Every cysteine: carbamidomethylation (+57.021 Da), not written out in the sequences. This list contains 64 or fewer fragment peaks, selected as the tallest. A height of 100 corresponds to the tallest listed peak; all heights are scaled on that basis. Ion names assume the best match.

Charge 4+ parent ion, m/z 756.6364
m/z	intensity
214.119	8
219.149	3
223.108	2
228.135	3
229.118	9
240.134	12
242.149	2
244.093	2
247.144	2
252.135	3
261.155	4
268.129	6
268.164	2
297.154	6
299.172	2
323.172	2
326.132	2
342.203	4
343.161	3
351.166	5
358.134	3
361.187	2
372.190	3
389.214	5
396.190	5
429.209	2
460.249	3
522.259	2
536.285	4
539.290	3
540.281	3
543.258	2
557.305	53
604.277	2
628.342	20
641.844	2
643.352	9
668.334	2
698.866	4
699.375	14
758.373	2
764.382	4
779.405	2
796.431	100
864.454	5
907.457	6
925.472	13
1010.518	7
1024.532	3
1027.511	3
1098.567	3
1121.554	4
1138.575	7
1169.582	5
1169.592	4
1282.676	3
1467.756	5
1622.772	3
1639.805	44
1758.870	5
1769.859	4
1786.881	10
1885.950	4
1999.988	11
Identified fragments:
261.155 y3+
389.214 y4+
460.249 y5+
557.305 y6+
628.342 y7+
699.375 y8+
796.431 y9+
925.472 y10+
1024.532 y11+
1138.575 y12+
229.118 b2+
342.203 b3+
864.454 b7+
1027.511 b8+
1098.567 b9+
1169.592 b10+
1282.676 b11+
641.844 b11++
698.866 b12++
1467.756 b13+
1639.805 b15+
1786.881 b16+
1885.950 b17+
1999.988 b18+
372.190 y4-NH3+
540.281 y6-NH3+
779.405 y9-NH3+
907.457 y10-H2O+
1121.554 y12-NH3+
1622.772 b15-NH3+
1769.859 b16-NH3+
1758.870 a16+
214.119 int. VN
219.149 int. FV-CO
228.135 int. LN
240.134 int. PAA
242.149 int. IQ
244.093 int. AGD
247.144 int. FV
297.154 int. PAQ
299.172 int. ALN
343.161 int. NVE
358.134 int. NAGD
361.187 int. FVN
536.285 int. PAAPAQ
Peptide: DLIQKHEYAALNAGDFVNVEPAAPAQGGK (prob. 99%)
Formula: C134H207N37O43
Precursor error: +0.5 ppm
Intensity explained: 86%
Bond coverage: 21 of 28
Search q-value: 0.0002
Measured neutral mass: 3022.516 Da
Stretches of unproven order: D1-L2, Q4-E7, G14-D15, G27-K29

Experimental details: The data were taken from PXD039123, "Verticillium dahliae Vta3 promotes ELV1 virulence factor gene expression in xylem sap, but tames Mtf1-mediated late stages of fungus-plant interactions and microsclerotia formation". The sample analysed here came from Verticillium dahliae JR2. The study examines how the transcription factor Vta3 of the tomato wilt fungus Verticillium dahliae controls virulence genes and the regulator Mtf1. For proteomics, GFP-Trap pull-downs from the wild type, a free-GFP strain and a Vta3-GFP strain tested whether Mtf1 co-purifies with Vta3. Sample conditions: strain: JR2; material: mycelium; medium: potato dextrose medium; time: 5 days growth; extract: GFP-Trap pull-down eluate. Digestion enzyme: trypsin. The instrument used was Q Exactive HF. Processing: isotope clusters collapsed and converted to charge 1; other peaks left as measured.